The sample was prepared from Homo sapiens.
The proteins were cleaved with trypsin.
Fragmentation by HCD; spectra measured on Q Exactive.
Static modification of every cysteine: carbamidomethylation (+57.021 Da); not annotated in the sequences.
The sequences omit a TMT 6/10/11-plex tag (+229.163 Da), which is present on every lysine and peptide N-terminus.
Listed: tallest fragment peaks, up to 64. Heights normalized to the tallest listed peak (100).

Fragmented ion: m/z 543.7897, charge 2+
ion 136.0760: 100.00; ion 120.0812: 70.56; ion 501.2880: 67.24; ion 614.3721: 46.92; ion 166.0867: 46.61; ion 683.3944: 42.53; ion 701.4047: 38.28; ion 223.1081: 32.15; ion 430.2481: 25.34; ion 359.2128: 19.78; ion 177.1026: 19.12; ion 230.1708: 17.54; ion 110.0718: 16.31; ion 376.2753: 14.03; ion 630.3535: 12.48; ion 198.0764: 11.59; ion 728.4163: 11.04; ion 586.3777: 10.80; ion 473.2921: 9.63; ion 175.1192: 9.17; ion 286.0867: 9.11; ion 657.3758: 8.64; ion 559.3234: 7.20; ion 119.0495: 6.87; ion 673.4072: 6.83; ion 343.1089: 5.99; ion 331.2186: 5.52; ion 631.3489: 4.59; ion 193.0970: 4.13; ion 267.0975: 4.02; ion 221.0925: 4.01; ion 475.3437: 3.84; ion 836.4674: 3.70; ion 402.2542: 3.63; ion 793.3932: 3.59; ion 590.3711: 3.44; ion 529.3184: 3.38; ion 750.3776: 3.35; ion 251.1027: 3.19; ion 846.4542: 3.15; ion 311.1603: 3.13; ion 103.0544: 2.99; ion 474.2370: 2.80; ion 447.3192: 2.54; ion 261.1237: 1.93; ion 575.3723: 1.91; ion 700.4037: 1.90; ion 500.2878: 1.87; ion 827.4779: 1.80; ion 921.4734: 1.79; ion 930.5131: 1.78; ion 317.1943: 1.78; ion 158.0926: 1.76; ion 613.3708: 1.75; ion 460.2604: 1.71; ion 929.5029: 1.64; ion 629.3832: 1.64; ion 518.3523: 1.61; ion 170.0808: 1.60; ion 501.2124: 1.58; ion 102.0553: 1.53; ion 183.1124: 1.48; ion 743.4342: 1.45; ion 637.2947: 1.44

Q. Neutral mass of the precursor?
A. It comes to 1085.565 Da, via (m/z − 1.00728) × 2.

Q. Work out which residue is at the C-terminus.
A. Phenylalanine, symbol F.

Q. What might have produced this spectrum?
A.
1. EAALSYGF (0.99)

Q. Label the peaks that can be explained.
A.
immonium E	102.0553
immonium F	120.0812
immonium Y	136.0760
y1	166.0867
int. YG-CO	193.0970
int. YG	221.0925
y2	223.1081
cleaved tag	230.1708
int. SY	251.1027
a1	331.2186
b1	359.2128
a2	402.2542
b2	430.2481
a3	473.2921
b3	501.2880
a4	586.3777
b4	614.3721
a5	673.4072
b5-H2O	683.3944
b5	701.4047
b6-H2O	846.4542

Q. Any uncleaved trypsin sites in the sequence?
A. No missed cleavages.